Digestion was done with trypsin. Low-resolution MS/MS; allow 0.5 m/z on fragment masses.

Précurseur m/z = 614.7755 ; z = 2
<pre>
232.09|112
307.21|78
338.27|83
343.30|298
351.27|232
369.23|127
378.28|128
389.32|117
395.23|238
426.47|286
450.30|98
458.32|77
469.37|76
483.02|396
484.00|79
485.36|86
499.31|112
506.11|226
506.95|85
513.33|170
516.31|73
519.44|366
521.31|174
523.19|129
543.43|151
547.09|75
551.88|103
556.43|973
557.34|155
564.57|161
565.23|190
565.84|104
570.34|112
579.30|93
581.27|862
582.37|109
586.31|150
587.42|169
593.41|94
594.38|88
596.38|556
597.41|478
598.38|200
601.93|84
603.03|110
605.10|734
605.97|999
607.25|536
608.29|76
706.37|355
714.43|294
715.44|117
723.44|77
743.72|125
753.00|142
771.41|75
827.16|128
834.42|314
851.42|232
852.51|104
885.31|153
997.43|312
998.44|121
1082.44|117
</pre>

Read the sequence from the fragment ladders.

Charge 2+ and m/z 614.7755 put the neutral mass of the precursor at 1227.536 Da.

Take water plus a proton (19.018) as the start and read the y series from the C-terminus:
y2 307.21: +288.19 = a gap that may be C(+57.02) + K/Q (this step gives no order)
y3 378.28: +71.07 = A
y5 607.25: +228.97 = a gap that may be D + N, or K/Q + T (this step gives no order)
y6 706.37: +99.12 = V
y7 834.42: +128.05 = K/Q
y8 997.43: +163.01 = Y
What remains between the final y ion and the whole peptide (MH+)? 231.11 = a gap that may be A + C(+57.02) (this step gives no order)

The b-ion series, read from the N-terminus, with a start of 1.007 (one proton):
b2 232.09: +231.08 = a gap that may be A + C(+57.02) (this step gives no order)
b3 395.23: +163.14 = Y
b4 523.19: +127.96 = K/Q
b6 723.44: +200.25 = a gap that may be A + E, or L/I + S, or T + V (this step gives no order)
b7 851.42: +127.98 = K/Q
b9 1082.44: +231.02 = a gap that may be A + C(+57.02) (this step gives no order)
What remains between the final b ion and the whole peptide (MH+, less water)? 128.09 = K/Q

b 723.44 plus y 607.25 differs from the neutral mass plus two protons by 101.14 = T
b 1082.44 plus y 307.21 differs from the neutral mass plus two protons by 160.10 = C(+57.02)

That gives (231.08 Da)Y(K/Q)VT(K/Q)AC[+57.0215](K/Q); these steps do not settle the rest.

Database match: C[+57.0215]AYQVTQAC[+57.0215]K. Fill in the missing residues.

231.08 Da is C[+57.0215]A, whose residues add up to 231.068.
Whole peptide: calculated 1227.538 Da, measured 1227.536.

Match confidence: confident, 99%
Assignments:
  232.09 b2
  307.21 y2
  378.28 y3
  395.23 b3
  499.31 y8 2+
  506.11 b4-NH3 or y4
  523.19 b4
  605.97 precursor-H2O 2+
  607.25 y5
  608.29 y5 isotope
  706.37 y6
  723.44 b6
  834.42 y7
  851.42 b7
  852.51 b7 isotope
  997.43 y8
  998.44 y8 isotope
  1082.44 b9